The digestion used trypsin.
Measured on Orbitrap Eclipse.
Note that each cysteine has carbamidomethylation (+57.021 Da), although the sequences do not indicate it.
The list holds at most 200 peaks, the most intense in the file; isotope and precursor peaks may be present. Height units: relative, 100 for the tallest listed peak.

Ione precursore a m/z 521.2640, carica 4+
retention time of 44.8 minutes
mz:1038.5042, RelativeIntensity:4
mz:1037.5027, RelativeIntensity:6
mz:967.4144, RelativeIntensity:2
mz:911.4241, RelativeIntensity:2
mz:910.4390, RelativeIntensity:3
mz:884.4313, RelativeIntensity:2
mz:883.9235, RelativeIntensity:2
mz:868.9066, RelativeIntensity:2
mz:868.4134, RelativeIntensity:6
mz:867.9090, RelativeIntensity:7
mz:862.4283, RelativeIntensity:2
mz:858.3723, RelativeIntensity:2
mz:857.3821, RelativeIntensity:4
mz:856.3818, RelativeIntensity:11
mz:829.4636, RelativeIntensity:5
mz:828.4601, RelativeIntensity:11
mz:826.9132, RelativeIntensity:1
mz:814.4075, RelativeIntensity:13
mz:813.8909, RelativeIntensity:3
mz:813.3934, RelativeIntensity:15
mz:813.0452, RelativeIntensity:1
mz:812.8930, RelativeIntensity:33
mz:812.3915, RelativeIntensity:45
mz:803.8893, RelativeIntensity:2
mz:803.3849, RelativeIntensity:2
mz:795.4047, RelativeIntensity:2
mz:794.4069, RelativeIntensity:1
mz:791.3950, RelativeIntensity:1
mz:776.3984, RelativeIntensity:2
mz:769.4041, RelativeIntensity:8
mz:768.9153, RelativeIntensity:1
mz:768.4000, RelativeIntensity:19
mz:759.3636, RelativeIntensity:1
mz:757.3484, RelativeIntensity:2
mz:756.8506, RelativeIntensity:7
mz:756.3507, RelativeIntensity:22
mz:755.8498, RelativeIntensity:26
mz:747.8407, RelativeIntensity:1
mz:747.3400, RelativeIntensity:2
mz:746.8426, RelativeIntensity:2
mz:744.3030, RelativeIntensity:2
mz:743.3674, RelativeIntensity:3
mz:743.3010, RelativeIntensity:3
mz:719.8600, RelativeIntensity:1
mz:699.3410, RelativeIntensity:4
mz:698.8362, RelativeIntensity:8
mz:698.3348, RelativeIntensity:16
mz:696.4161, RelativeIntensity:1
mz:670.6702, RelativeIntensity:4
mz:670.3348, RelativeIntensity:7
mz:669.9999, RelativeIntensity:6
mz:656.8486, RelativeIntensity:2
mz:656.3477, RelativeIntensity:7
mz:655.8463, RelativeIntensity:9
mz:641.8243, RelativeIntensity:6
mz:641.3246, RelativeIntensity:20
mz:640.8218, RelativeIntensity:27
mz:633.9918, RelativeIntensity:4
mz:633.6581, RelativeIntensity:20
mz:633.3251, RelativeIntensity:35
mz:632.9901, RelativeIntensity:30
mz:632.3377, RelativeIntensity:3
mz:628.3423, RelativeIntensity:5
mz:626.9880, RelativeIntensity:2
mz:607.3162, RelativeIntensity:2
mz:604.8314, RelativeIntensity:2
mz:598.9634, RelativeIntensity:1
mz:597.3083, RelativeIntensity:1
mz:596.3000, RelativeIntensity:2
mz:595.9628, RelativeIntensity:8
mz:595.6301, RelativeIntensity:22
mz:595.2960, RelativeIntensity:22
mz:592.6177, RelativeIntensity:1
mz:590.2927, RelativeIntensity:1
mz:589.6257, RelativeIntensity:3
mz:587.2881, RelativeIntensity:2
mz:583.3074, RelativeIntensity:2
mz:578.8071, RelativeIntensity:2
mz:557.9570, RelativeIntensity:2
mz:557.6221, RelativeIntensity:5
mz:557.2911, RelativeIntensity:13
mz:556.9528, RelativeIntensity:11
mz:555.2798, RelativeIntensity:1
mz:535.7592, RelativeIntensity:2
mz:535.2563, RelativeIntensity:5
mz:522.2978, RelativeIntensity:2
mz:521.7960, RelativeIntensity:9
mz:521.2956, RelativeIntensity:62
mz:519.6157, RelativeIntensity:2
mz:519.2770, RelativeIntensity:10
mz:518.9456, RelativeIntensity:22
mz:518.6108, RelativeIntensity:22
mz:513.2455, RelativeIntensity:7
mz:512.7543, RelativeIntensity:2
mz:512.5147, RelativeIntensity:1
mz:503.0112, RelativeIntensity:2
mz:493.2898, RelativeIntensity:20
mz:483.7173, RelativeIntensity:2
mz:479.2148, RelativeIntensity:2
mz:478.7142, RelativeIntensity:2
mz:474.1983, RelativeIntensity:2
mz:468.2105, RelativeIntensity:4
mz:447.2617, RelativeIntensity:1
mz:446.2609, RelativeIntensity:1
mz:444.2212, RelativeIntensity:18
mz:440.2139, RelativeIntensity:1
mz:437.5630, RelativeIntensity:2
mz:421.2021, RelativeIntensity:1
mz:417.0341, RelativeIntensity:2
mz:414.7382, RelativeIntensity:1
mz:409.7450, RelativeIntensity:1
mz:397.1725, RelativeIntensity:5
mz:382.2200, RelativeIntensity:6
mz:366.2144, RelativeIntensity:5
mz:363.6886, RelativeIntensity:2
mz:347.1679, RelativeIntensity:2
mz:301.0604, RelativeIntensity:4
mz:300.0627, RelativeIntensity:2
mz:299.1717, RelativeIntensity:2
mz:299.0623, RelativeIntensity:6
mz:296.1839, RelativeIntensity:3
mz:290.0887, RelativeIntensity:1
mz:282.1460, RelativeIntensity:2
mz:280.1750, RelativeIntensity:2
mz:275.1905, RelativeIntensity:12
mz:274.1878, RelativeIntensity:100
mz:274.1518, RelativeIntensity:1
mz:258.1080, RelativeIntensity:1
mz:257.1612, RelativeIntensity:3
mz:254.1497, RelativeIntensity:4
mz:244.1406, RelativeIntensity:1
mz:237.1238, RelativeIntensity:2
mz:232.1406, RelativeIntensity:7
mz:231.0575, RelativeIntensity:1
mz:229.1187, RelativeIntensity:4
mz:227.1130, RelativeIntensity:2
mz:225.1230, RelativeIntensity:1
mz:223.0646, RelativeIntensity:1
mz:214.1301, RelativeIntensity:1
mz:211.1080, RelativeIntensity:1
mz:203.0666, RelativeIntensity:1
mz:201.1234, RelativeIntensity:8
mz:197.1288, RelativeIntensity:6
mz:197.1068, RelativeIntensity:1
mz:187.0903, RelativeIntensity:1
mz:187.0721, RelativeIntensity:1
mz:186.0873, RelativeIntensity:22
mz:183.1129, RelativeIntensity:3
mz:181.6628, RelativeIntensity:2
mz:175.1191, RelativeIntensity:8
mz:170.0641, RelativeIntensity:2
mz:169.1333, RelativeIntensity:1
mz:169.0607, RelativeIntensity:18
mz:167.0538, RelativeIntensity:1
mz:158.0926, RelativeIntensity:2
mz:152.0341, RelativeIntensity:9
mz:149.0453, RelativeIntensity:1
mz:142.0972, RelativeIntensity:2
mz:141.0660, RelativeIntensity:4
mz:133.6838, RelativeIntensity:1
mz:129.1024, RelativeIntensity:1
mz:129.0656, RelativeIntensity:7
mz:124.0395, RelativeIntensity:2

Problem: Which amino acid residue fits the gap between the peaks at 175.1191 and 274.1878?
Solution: The distance between the peaks is 99.0687, which fits the residue mass of valine (V), 99.0684.

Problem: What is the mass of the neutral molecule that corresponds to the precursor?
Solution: 2081.027 Da, from (m/z − 1.00728) × 4.

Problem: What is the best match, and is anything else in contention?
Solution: GQLDDSRPGN[Deamidated]GRPVTAADVR
How sure: probable, 95%

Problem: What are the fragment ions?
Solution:
158.0926: a2
169.0607: b2-NH3
169.1333: PV-CO internal
170.0641: b2-NH3 13C
175.1191: y1
183.1129: VT-H2O internal
186.0873: b2
187.0721: AD internal
187.0903: b2 13C
197.1288: PV internal
201.1234: VT internal
203.0666: DS internal
214.1301: GR internal
229.1187: LD internal
244.1406: SR internal
257.1612: y2-NH3
258.1080: AAD internal
274.1878: y2
275.1905: y2 13C
282.1460: b3-NH3
299.1717: b3
397.1725: b4-NH3
437.5630: y13+++
474.1983: DDSR internal
518.6108: y15+++
518.9456: y15+++ 13C
519.2770: y15+++ 13C2
519.6157: y15+++ 13C3
555.2798: PVTAAD internal
556.9528: y16+++
557.2911: y16+++ 13C
557.6221: y16+++ 13C2
557.9570: y16+++ 13C3
578.8071: y11++
595.2960: y17+++
595.6301: y17+++ 13C
595.9628: y17+++ 13C2
596.3000: y17+++ 13C3
607.3162: y12++
632.3377: y6
632.9901: y18+++
633.3251: y18+++ 13C
633.6581: y18+++ 13C2
633.9918: y18+++ 13C3
655.8463: y13++
656.3477: y13++ 13C
656.8486: y13++ 13C2
768.4000: y15-H2O++
803.3849: b16-NH3++
803.8893: b16-NH3++ 13C
828.4601: y8
829.4636: y8 13C
883.9235: y17-NH3++
884.4313: y17-NH3++ 13C